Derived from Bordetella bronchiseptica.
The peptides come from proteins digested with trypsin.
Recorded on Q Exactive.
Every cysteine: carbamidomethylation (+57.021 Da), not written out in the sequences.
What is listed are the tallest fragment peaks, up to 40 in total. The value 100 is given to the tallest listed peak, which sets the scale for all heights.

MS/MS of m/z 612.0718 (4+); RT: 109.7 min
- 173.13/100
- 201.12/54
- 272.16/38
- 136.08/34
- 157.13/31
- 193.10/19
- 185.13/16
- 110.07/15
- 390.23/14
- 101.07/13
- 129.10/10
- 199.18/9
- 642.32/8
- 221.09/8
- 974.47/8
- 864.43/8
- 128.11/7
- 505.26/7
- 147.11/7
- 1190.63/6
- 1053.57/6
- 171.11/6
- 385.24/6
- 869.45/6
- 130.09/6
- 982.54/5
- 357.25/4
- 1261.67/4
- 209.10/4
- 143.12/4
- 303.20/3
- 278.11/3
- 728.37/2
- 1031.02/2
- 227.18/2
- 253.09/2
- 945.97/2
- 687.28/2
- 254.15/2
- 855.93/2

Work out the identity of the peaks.
101.07: immonium Q, 110.07: immonium H, 129.10: y1-H2O, 130.09: y1-NH3, 136.08: immonium Y, 143.12: internal-VA-CO, 147.11: y1, 157.13: internal-AI-CO, 171.11: internal-VA, 173.13: a2, 185.13: internal-AI, 193.10: internal-GY-CO, 199.18: internal-II-CO, 201.12: b2, 209.10: internal-HA, 221.09: internal-GY, 227.18: internal-II, 253.09: internal-HD, 254.15: b3-H2O, 272.16: b3, 278.11: internal-GYG, 303.20: y3, 357.25: a4, 385.24: b4, 390.23: y4, 505.26: y5, 642.32: y6, 728.37: y14(2+), 864.43: y17(2+), 869.45: y8, 945.97: y18(2+), 974.47: y19(2+), 982.54: y9, 1031.02: y20(2+), 1053.57: y10, 1190.63: y11, 1261.67: y12

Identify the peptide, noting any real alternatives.
TVAIIGYGSQGHAHALNLHDSGVK
Estimated confidence: 99%

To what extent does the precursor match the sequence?
Error +0.8 ppm vs. calculated m/z 612.0713.

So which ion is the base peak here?
What appears at m/z 173.13 is a2, namely the first 2 residues (TV), charge 1+, minus CO.

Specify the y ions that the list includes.
y1, y3, y4, y5, y6, y8, y9, y10, y11, y12, y14, y17, y18, y19 and y20.

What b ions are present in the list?
b2, b3 and b4.